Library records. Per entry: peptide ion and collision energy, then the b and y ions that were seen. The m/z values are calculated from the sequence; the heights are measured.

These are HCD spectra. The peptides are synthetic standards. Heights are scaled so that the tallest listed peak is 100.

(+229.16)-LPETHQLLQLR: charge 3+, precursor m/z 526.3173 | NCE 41
175.119 (36) y1
288.203 (10) y2
343.254 (100) b1
404.232 (15) b5++
416.262 (15) y3
440.307 (6) b2
454.277 (10) y7++
468.261 (25) b6++
504.801 (1) y8++
524.803 (6) b7++
529.346 (41) y4
569.350 (67) b3
581.345 (2) b8++
617.849 (2) y10++
642.430 (71) y5
670.397 (62) b4
770.488 (64) y6
807.456 (10) b5
907.547 (8) y7
1008.595 (2) y8
1137.637 (1) y9

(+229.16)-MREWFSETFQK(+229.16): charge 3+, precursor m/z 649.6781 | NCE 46
259.160 (30) b2++
323.681 (26) b3++
361.211 (26) b1
376.276 (100) y1
416.720 (12) b4++
490.255 (7) b5++
504.334 (63) y2
517.312 (13) b2
533.771 (10) b6++
598.292 (22) b7++
646.354 (15) b3
648.816 (7) b8++
651.403 (32) y3
722.350 (2) b9++
752.450 (17) y4
832.434 (7) b4
881.493 (4) y5
968.525 (6) y6
979.502 (5) b5
1066.534 (5) b6
1115.593 (2) y7
1195.577 (11) b7
1296.624 (4) b8
1443.693 (2) b9

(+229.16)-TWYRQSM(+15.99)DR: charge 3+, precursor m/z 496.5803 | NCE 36
175.119 (100) y1
290.146 (11) y2
331.218 (19) b1
418.734 (33) b4++
437.181 (2) y3
482.764 (7) b5++
517.297 (46) b2
524.213 (7) y4
526.280 (14) b6++
579.261 (2) y8++
599.797 (4) b7++
652.272 (5) y5
657.311 (11) b8++
680.361 (19) b3
836.462 (2) b4

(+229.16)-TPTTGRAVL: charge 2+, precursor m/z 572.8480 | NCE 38
132.102 (6) y1
231.170 (13) y2
331.218 (100) b1
407.743 (3) y8++
422.248 (47) b6++
457.766 (14) b7++
507.301 (21) b8++
515.330 (5) y5
529.318 (16) b3
616.378 (5) y6
630.366 (12) b4
687.387 (6) b5
717.425 (5) y7
814.478 (74) y8

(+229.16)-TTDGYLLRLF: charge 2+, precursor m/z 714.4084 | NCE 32
166.086 (8) y1
279.170 (8) y2
331.218 (14) b1
412.755 (4) y6++
432.266 (4) b2
435.271 (4) y3
547.292 (87) b3
575.327 (52) b8++
604.314 (8) b4
631.869 (15) b9++
767.377 (27) b5
824.503 (10) y6
880.461 (42) b6
881.524 (100) y7
993.545 (12) b7
996.551 (7) y8
1097.599 (14) y9

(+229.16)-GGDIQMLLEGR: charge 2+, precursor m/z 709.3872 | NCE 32
175.119 (11) y1
232.140 (100) y2
287.192 (2) b1
361.183 (2) y3
459.240 (17) b3
474.267 (2) y4
572.324 (3) b4
587.351 (2) y5
718.392 (2) y6
831.423 (10) b6
846.450 (2) y7
944.507 (8) b7
959.534 (19) y8
1057.591 (5) b8
1131.583 (2) y10
1186.634 (8) b9
1243.655 (3) b10

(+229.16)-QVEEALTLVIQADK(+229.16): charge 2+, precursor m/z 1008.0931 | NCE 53
358.229 (100) b1
376.276 (22) y1
457.297 (25) b2
491.303 (3) y2
562.340 (2) y3
586.340 (27) b3
715.382 (31) b4
786.419 (17) b5
899.504 (4) b6
1000.551 (1) b7

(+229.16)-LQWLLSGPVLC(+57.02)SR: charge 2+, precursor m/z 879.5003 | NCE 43
175.119 (30) y1
262.151 (13) y2
343.254 (93) b1
422.182 (12) y3
471.313 (100) b2
535.266 (9) y4
657.392 (51) b3
731.387 (11) y6
770.476 (39) b4
788.408 (17) y7
875.440 (22) y8
883.560 (15) b5
970.592 (9) b6
988.524 (21) y9
1027.614 (14) b7
1101.609 (17) y10
1223.735 (2) b9
1287.688 (13) y11
1415.746 (7) y12

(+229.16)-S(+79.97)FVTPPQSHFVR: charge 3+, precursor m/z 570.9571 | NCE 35
175.119 (59) y1
274.187 (11) y2
279.661 (8) y4++
323.177 (20) y5++
397.169 (28) b1
421.256 (24) y3
435.733 (56) y7++
484.259 (100) y8++
534.783 (5) y9++
544.237 (5) b2
558.315 (25) y4
643.305 (52) b3
645.347 (66) y5
744.353 (9) b4
773.405 (35) y6
870.458 (98) y7
967.511 (34) y8
1068.558 (3) y9

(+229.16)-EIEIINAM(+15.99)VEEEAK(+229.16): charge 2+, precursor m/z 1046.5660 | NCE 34
359.213 (54) b1
376.276 (43) y1
447.313 (40) y2
472.297 (34) b2
576.355 (22) y3
601.339 (100) b3
705.398 (22) y4
714.424 (77) b4
827.508 (50) b5
834.441 (20) y5
933.509 (17) y6
941.551 (27) b6
1012.588 (23) b7
1080.544 (4) y7
1151.582 (3) y8
1159.623 (3) b8
1258.691 (2) b9
1265.625 (7) y9
1378.708 (4) y10
1387.734 (1) b10
1491.793 (2) y11
1620.835 (1) y12

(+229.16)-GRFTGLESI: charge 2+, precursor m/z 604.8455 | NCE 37
132.102 (33) y1
219.134 (55) y2
287.192 (1) b1
346.208 (6) b4++
348.177 (2) y3
374.719 (17) b5++
431.261 (20) b6++
443.293 (5) b2
495.782 (100) b7++
539.298 (39) b8++
748.430 (5) b5
861.514 (6) b6
990.557 (10) b7
1077.589 (2) b8

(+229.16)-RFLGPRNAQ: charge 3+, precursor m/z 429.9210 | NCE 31
147.076 (2) y1
193.639 (24) b1++
267.173 (10) b2++
293.159 (32) y5++
321.670 (10) y6++
323.716 (7) b3++
352.226 (43) b4++
386.271 (10) b1
400.753 (9) b5++
488.258 (63) y4
585.310 (80) y5
642.332 (100) y6
646.424 (5) b3
703.445 (10) b4
755.416 (21) y7
902.484 (20) y8

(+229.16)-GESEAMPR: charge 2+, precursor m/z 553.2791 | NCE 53
175.119 (39) y1
272.172 (25) y2
287.192 (11) b1
403.212 (4) y3
416.234 (26) b2
474.249 (17) y4
503.266 (39) b3
603.292 (4) y5
632.309 (100) b4
690.324 (5) y6
703.346 (22) b5

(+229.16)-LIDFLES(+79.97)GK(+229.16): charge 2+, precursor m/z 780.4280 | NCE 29
343.254 (50) b1
376.276 (24) y1
433.297 (87) y2
456.338 (35) b2
571.365 (100) b3
600.296 (18) y3
718.434 (28) b4
831.518 (23) b5
960.560 (25) b6
989.491 (38) y6